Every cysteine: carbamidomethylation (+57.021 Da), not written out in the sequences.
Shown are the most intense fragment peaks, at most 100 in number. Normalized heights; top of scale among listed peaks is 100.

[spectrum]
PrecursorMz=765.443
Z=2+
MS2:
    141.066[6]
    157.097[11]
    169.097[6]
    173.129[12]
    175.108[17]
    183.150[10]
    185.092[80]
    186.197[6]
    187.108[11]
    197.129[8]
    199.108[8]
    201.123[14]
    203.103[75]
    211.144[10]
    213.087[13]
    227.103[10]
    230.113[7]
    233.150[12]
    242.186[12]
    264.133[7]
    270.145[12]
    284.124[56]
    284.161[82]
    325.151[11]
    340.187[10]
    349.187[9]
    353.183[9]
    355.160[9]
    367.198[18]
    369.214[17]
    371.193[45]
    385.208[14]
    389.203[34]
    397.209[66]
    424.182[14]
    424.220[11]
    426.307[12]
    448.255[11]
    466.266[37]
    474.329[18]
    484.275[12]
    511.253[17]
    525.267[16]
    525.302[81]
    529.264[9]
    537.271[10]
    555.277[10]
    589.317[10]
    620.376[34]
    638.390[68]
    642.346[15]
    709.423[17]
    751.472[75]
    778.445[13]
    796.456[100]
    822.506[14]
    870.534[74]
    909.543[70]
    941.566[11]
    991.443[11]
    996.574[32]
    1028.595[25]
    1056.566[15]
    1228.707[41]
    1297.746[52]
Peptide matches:
* TTVSLSAPDALKIIT, probability 99%
Modified residues: none | Chemical formula: C68H120N16O23 | Calculated monoisotopic mass: 1528.8712 Da | Bonds covered: 8 of 14 | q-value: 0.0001 | Protein match: Sortilin-related receptor (Sorl1, O88307) | Residues: 2021-2035 | Species: Mus musculus
Interpreted peaks:
284.161 b3-H2O+
525.302 PDALK internal
185.092 b2-H2O+
203.103 b2+
870.534 y8+
638.390 PDALKI internal
397.209 PDAL internal
284.124 APD internal
1297.746 b13+
371.193 b4-H2O+
1228.707 y12+
389.203 b4+
1028.595 y10+
474.329 y4+
175.108 a2+
369.214 LSAP internal
642.346 b7-H2O+
1056.566 b11+
426.307 ALKI internal
233.150 y2+
484.275 b5-H2O+
941.566 y9+
589.317 b6+
355.160 APDA internal

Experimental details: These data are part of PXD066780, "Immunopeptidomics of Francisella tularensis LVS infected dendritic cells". Sample preparation did not include digestion with a protease. These spectra were measured on Q Exactive.